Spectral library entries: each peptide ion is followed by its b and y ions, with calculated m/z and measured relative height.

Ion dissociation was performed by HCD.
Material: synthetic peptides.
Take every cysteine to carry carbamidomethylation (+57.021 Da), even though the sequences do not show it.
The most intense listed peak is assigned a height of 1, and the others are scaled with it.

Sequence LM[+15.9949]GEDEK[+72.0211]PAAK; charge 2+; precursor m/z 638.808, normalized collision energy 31
{1016.490, 1.00} y9
{386.240, 0.92} y4
{261.127, 0.39} b2
{830.425, 0.26} y7
{147.113, 0.19} y1
{586.356, 0.19} y5
{218.150, 0.17} y2
{582.266, 0.16} y10 2+
{715.398, 0.16} y6
{318.148, 0.09} b3
{959.468, 0.08} y8
{447.191, 0.07} b4
{289.187, 0.06} y3
{1163.525, 0.06} y10
{562.218, 0.03} b5
{508.748, 0.02} y9 2+
{446.192, 0.02} b7 2+
{891.376, 0.02} b7
{494.718, 0.02} b8 2+
{691.260, 0.01} b6
{358.203, 0.01} y6 2+
{1059.466, 0.01} b9
{415.716, 0.01} y7 2+
{565.755, 0.01} b10 2+
{988.429, 0.01} b8

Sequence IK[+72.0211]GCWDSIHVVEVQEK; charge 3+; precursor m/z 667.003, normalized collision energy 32
{314.207, 1.00} b2
{731.393, 0.81} y6
{967.521, 0.73} y8
{276.155, 0.63} y2
{830.462, 0.60} y7
{503.282, 0.56} y4
{147.113, 0.48} y1
{484.264, 0.44} y8 2+
{632.325, 0.41} y5
{734.875, 0.39} y12 2+
{1282.664, 0.30} y11
{404.214, 0.29} y3
{584.322, 0.20} y10 2+
{371.229, 0.20} b3
{641.836, 0.15} y11 2+
{843.401, 0.14} y14 2+
{1167.637, 0.14} y10
{1468.743, 0.09} y12
{1080.605, 0.08} y9
{926.949, 0.04} b15 2+
{540.806, 0.02} y9 2+
{366.200, 0.01} y6 2+
{1685.795, 0.01} y14
{634.808, 0.01} b10 2+
{748.864, 0.01} b12 2+
{1169.541, 0.01} b9

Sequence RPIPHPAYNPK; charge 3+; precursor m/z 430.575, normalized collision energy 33
{367.245, 1.00} b3
{601.357, 0.71} b5
{689.362, 0.46} y6
{244.166, 0.44} y2
{592.309, 0.39} y5
{345.184, 0.35} y6 2+
{464.298, 0.28} b4
{385.227, 0.26} b7 2+
{301.182, 0.20} b5 2+
{521.272, 0.19} y4
{358.208, 0.14} y3
{254.161, 0.12} b2
{147.113, 0.11} y1
{466.759, 0.08} b8 2+
{523.780, 0.08} b9 2+
{349.708, 0.06} b6 2+
{232.653, 0.03} b4 2+
{769.447, 0.02} b7
{826.421, 0.01} y7
{932.510, 0.01} b8
{1046.553, 0.01} b9
{923.473, 0.01} y8
{184.126, 0.01} b3 2+

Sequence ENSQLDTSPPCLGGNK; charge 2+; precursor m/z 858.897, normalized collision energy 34
{842.419, 1.00} y8
{1145.526, 0.27} y11
{929.451, 0.23} y9
{745.366, 0.19} y7
{375.199, 0.16} y4
{1258.610, 0.15} y12
{1030.499, 0.13} y10
{488.283, 0.09} y5
{147.113, 0.08} y1
{244.093, 0.08} b2
{648.313, 0.05} y6
{465.229, 0.05} y9 2+
{318.177, 0.05} y3
{331.125, 0.04} b3
{459.183, 0.04} b4
{572.267, 0.04} b5
{261.156, 0.03} y2
{421.713, 0.03} y8 2+

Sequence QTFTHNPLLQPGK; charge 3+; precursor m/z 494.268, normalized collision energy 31
{301.187, 1.00} y3
{147.113, 0.36} y1
{542.330, 0.36} y5
{204.134, 0.28} y2
{752.466, 0.23} y7
{429.246, 0.19} y4
{376.737, 0.13} y7 2+
{502.288, 0.12} y9 2+
{230.114, 0.08} b2
{866.509, 0.07} y8
{470.238, 0.05} b8 2+
{413.696, 0.04} b7 2+
{626.346, 0.04} y11 2+
{729.331, 0.03} b6
{676.870, 0.02} y12 2+
{552.812, 0.02} y10 2+
{615.289, 0.01} b5
{639.336, 0.01} b11 2+
{271.668, 0.01} y5 2+
{1052.552, 0.01} b9
{1003.568, 0.01} y9
{939.468, 0.01} b8

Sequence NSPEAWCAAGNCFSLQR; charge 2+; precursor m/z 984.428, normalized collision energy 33
{1283.562, 1.00} y11
{981.457, 0.68} y8
{1123.531, 0.65} y10
{1052.494, 0.63} y9
{1469.641, 0.55} y12
{1540.678, 0.28} y13
{175.119, 0.18} y1
{503.294, 0.14} y4
{810.393, 0.13} y6
{924.436, 0.12} y7
{303.178, 0.11} y2
{499.215, 0.10} b5
{650.362, 0.09} y5
{416.262, 0.09} y3
{883.891, 0.08} y15 2+
{1669.721, 0.07} y14
{202.082, 0.07} b2
{428.178, 0.07} b4
{685.294, 0.06} b6
{299.135, 0.05} b3
{1766.774, 0.04} y15
{1044.420, 0.03} b10
{562.269, 0.02} y10 2+

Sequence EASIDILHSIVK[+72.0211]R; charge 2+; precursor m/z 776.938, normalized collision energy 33
{811.478, 1.00} y6
{924.562, 0.73} y7
{674.420, 0.62} y5
{1152.674, 0.55} y9
{175.119, 0.29} y1
{516.230, 0.23} b5
{676.898, 0.22} y11 2+
{1037.647, 0.22} y8
{288.119, 0.19} b3
{406.243, 0.13} y6 2+
{474.303, 0.12} y3
{375.235, 0.10} y2
{587.388, 0.10} y4
{201.087, 0.10} b2
{879.457, 0.07} b8
{1352.790, 0.06} y11
{629.314, 0.06} b6
{519.327, 0.06} y8 2+
{576.840, 0.05} y9 2+
{462.785, 0.05} y7 2+
{633.382, 0.05} y10 2+
{1265.758, 0.04} y10
{966.489, 0.04} b9
{712.417, 0.03} y12 2+

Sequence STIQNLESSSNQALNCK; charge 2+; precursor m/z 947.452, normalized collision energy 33
{421.186, 1.00} y3
{1108.505, 0.84} y10
{1237.548, 0.73} y11
{1021.473, 0.66} y9
{534.270, 0.63} y4
{307.143, 0.62} y2
{605.308, 0.56} y5
{934.441, 0.42} y8
{147.113, 0.38} y1
{189.087, 0.35} b2
{657.357, 0.23} b6
{1350.632, 0.22} y12
{847.409, 0.22} y7
{544.273, 0.18} b5

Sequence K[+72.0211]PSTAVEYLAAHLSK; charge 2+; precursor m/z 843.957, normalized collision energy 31
{902.509, 1.00} y8
{1302.705, 0.23} y12
{385.208, 0.11} b3
{785.404, 0.09} b7
{147.113, 0.07} y1
{298.176, 0.06} b2
{486.256, 0.06} b4
{557.293, 0.05} b5
{739.446, 0.03} y7
{1389.737, 0.02} y13
{656.361, 0.02} b6
{347.229, 0.01} y3
{948.467, 0.01} b8
{1132.589, 0.01} b10
{727.388, 0.01} b13 2+
{484.288, 0.01} y4

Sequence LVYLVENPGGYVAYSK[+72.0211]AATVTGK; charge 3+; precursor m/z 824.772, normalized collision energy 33
{647.372, 1.00} y7
{934.520, 0.99} y9
{305.182, 0.97} y3
{376.223, 0.96} b3
{1168.621, 0.93} y11
{1097.584, 0.74} y10
{213.160, 0.74} b2
{576.335, 0.63} y6
{505.298, 0.57} y5
{489.307, 0.49} b4
{847.488, 0.44} y8
{204.134, 0.40} y2
{404.250, 0.37} y4
{1042.557, 0.36} b10
{1205.620, 0.28} b11
{831.461, 0.26} b7
{588.376, 0.22} b5
{1267.689, 0.20} y12
{717.418, 0.16} b6
{147.113, 0.15} y1
{821.428, 0.15} y16 2+
{928.514, 0.09} b8
{549.295, 0.09} y10 2+
{424.248, 0.08} y8 2+
{1641.848, 0.08} y16
{467.764, 0.08} y9 2+
{1304.688, 0.08} b12
{1375.726, 0.07} b13
{1487.774, 0.05} y14
{1430.753, 0.04} y13

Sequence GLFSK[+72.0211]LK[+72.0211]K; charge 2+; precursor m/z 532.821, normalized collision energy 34
{747.461, 1.00} y5
{894.529, 0.72} y6
{347.229, 0.50} y2
{460.313, 0.37} y3
{660.429, 0.36} y4
{171.113, 0.32} b2
{147.113, 0.32} y1
{447.768, 0.22} y6 2+
{318.181, 0.07} b3
{374.234, 0.04} y5 2+
{330.718, 0.02} y4 2+
{718.413, 0.01} b6
{405.213, 0.01} b4

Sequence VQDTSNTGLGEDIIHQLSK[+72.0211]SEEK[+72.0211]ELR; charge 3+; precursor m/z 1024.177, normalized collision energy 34
{228.134, 1.00} b2
{1249.627, 0.69} y9
{175.119, 0.57} y1
{1362.711, 0.53} y10
{1627.829, 0.51} y12
{1490.770, 0.43} y11
{962.479, 0.29} y7
{814.418, 0.28} y12 2+
{1364.685, 0.24} y23 2+
{288.203, 0.23} y2
{617.362, 0.20} y4
{343.161, 0.20} b3
{1270.646, 0.19} y21 2+
{1162.595, 0.19} y8
{1078.047, 0.15} y17 2+
{1740.913, 0.14} y13
{531.241, 0.11} b5
{746.404, 0.11} y5
{1213.624, 0.11} y20 2+
{875.447, 0.09} y6

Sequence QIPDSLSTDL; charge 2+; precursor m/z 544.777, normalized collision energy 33
{247.129, 1.00} y2
{132.102, 0.73} y1
{242.150, 0.48} b2
{541.262, 0.41} b5
{435.209, 0.28} y4
{654.346, 0.20} b6
{348.177, 0.11} y3
{454.230, 0.07} b4
{741.378, 0.07} b7
{847.404, 0.07} y8
{842.425, 0.04} b8

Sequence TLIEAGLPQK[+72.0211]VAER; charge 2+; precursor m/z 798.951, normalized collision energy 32
{899.495, 1.00} y7
{215.139, 0.65} b2
{1069.600, 0.52} y9
{1140.637, 0.34} y10
{175.119, 0.32} y1
{450.251, 0.21} y7 2+
{1269.680, 0.20} y11
{328.223, 0.12} b3
{457.266, 0.12} b4
{1012.579, 0.09} y8
{585.324, 0.08} b6
{375.199, 0.07} y3
{304.162, 0.06} y2
{474.267, 0.05} y4
{1382.764, 0.04} y12
{802.442, 0.04} y6
{691.886, 0.02} y12 2+
{674.383, 0.02} y5
{528.303, 0.02} b5
{698.408, 0.01} b7